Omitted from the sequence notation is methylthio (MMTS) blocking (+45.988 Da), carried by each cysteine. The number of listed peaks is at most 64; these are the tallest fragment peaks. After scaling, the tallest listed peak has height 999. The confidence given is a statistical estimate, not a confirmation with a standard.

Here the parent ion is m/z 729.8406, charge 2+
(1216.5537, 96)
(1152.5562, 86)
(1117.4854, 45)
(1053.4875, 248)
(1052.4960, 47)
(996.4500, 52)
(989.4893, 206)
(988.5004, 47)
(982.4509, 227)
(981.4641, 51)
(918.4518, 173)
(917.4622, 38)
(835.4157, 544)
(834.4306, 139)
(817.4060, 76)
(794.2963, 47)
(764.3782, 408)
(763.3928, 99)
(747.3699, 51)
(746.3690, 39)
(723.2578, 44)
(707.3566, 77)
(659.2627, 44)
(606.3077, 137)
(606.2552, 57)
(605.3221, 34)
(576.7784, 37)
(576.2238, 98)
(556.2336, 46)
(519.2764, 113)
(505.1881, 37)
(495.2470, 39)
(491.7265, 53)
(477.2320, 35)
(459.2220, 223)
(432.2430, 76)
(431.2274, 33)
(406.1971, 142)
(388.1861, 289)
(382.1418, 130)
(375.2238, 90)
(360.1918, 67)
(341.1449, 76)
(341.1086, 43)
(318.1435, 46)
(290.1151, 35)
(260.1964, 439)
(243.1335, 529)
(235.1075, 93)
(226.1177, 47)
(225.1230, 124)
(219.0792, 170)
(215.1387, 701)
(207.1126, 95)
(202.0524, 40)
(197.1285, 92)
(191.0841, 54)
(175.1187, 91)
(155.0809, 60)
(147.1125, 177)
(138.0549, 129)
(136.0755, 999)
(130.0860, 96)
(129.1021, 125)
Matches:
- ELYAM[Oxidation]AGTSSGN[Deamidated]LK (99%)
Molecular formula: C61H99N15O24S
Matched intensity: 81%
Bond coverage: 12 of 13
Source protein: Uncharacterized protein (AXG93_399s1250, A0A176WL04)
Order taken from the database: E1-L2
Marked peaks:
129.1021 y(1)-H2O
130.0860 y(1)-NH3
136.0755 Y immonium
147.1125 y(1)
191.0841 int(AM[Oxidation]-CO)
207.1126 int(YA-CO)
215.1387 a(2)
219.0792 int(AM[Oxidation])
225.1230 b(2)-H2O
235.1075 int(YA)
243.1335 b(2)
260.1964 y(2)
290.1151 int(AM[Oxidation]A)
375.2238 y(3)
382.1418 int(YAM[Oxidation])
388.1861 b(3)-H2O
406.1971 b(3)
432.2430 y(4)
459.2220 b(4)-H2O
477.2320 b(4)
491.7265 y(10) 2+
519.2764 y(5)
606.2552 b(5)-H2O
606.3077 y(6)
707.3566 y(7)
746.3690 y(8)-H2O
764.3782 y(8)
817.4060 y(9)-H2O
835.4157 y(9)
918.4518 y(10)-CH4SO
982.4509 y(10)
989.4893 y(11)-CH4SO
1053.4875 y(11)
1152.5562 y(12)-CH4SO
1216.5537 y(12)

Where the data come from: Origin (species): Marchantia polymorpha. The sample was digested using trypsin. Fragmentation: HCD; instrument: Orbitrap Exploris 480.